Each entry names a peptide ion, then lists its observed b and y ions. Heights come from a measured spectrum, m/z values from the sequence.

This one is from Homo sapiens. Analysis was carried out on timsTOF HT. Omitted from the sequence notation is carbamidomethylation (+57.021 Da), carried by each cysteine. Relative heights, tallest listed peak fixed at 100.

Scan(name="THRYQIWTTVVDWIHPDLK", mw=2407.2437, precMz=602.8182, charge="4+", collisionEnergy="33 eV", data=[(260.197, 52, "y2"), (343.672, 95, "b5²⁺"), (375.224, 57, "y3"), (395.215, 27, "b3"), (400.214, 39, "b6²⁺"), (454.753, 46, "y7²⁺"), (472.277, 92, "y4"), (493.254, 94, "b7²⁺"), (512.267, 46, "y8²⁺"), (543.778, 48, "b8²⁺"), (561.801, 46, "y9²⁺"), (594.301, 46, "b9²⁺"), (609.336, 100, "y5"), (611.335, 47, "y10²⁺"), (643.836, 44, "b10²⁺"), (686.337, 54, "b5"), (712.383, 25, "y12²⁺"), (722.420, 100, "y6"), (750.883, 54, "b12²⁺"), (799.421, 29, "b6"), (908.499, 25, "y7"), (985.500, 60, "b7"), (1023.526, 51, "y8"), (1086.548, 30, "b8"), (1122.594, 63, "y9"), (1322.710, 45, "y11"), (1423.758, 45, "y12")])

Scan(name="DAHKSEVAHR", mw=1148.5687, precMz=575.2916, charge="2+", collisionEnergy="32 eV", data=[(312.178, 6, "y2"), (324.130, 14, "b3"), (383.215, 17, "y3"), (452.225, 34, "b4"), (482.283, 7, "y4"), (539.257, 7, "b5"), (611.326, 27, "y5"), (668.300, 5, "b6"), (698.358, 100, "y6"), (767.368, 5, "b7"), (826.453, 57, "y7"), (838.405, 3, "b8"), (963.512, 10, "y8"), (975.464, 10, "b9")])

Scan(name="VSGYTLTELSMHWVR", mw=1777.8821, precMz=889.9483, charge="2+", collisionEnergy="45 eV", data=[(597.326, 28, "y4"), (728.366, 100, "y5"), (815.398, 66, "y6"), (928.482, 49, "y7"), (1057.525, 43, "y8"), (1158.572, 29, "y9"), (1372.704, 33, "y11")])

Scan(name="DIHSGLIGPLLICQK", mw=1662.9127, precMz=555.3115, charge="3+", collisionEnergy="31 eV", data=[(275.171, 57, "y2"), (366.177, 68, "b3"), (435.202, 79, "y3"), (436.257, 48, "y7²⁺"), (453.209, 23, "b4"), (510.231, 70, "b5"), (548.286, 64, "y4"), (615.366, 28, "b12²⁺"), (623.315, 77, "b6"), (661.370, 38, "y5"), (736.399, 25, "b7"), (774.454, 55, "y6"), (793.420, 100, "b8"), (871.507, 31, "y7"), (928.528, 23, "y8"), (1003.557, 31, "b10"), (1116.641, 26, "b11")])

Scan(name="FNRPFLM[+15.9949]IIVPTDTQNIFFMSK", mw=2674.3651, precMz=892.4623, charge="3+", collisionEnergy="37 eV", data=[(262.119, 49, "b2"), (461.734, 82, "b7²⁺"), (512.254, 72, "y4"), (518.276, 41, "b8²⁺"), (624.352, 62, "b10²⁺"), (886.449, 35, "y7"), (1035.544, 56, "b8"), (1115.555, 100, "y9"), (1428.683, 31, "y12"), (1560.824, 100, "b13")])

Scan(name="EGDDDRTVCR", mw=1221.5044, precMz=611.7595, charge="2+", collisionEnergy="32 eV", data=[(532.152, 62, "b5"), (535.266, 100, "y4"), (688.253, 76, "b6"), (888.369, 36, "b8"), (1048.400, 35, "b9")])

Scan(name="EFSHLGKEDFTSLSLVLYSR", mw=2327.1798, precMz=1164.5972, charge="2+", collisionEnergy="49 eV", data=[(501.209, 90, "b4"), (538.298, 40, "y4"), (614.293, 84, "b5"), (671.315, 49, "b6"), (837.483, 100, "y7"), (950.567, 92, "y8"), (1285.715, 48, "y11"), (1529.785, 34, "y13")])

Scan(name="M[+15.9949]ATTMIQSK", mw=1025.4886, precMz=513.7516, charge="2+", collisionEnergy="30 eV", data=[(219.080, 24, "b2"), (234.145, 29, "y2"), (320.127, 24, "b3"), (362.203, 52, "y3"), (475.287, 36, "y4"), (606.328, 52, "y5"), (707.376, 100, "y6"), (793.358, 48, "b7"), (808.423, 63, "y7"), (879.460, 48, "y8")])

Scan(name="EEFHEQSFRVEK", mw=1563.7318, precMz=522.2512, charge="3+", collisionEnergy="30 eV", data=[(383.216, 82, "y6²⁺"), (543.220, 59, "b4"), (580.296, 96, "y9²⁺"), (595.765, 69, "b9²⁺"), (645.299, 80, "b10²⁺"), (653.831, 100, "y10²⁺"), (678.393, 44, "y5"), (709.820, 53, "b11²⁺"), (718.352, 72, "y11²⁺"), (765.425, 69, "y6"), (893.484, 49, "y7"), (1022.527, 36, "y8")])

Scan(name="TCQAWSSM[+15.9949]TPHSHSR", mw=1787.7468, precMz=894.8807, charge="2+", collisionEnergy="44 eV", data=[(390.144, 100, "b3"), (399.210, 67, "y3"), (461.181, 83, "b4"), (486.242, 38, "y4"), (623.301, 97, "y5"), (720.354, 71, "y6"), (734.293, 99, "b6"), (821.325, 60, "b7"), (821.401, 68, "y7"), (968.437, 74, "y8"), (1055.469, 49, "y9"), (1142.501, 64, "y10"), (1328.580, 38, "y11")])

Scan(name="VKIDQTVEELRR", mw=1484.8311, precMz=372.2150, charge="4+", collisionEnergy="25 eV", data=[(351.698, 45, "y5²⁺"), (401.233, 77, "y6²⁺"), (451.756, 100, "y7²⁺"), (515.786, 79, "y8²⁺"), (573.299, 66, "y9²⁺"), (573.347, 84, "y4"), (629.841, 44, "y10²⁺"), (685.388, 75, "b6"), (801.458, 86, "y6")])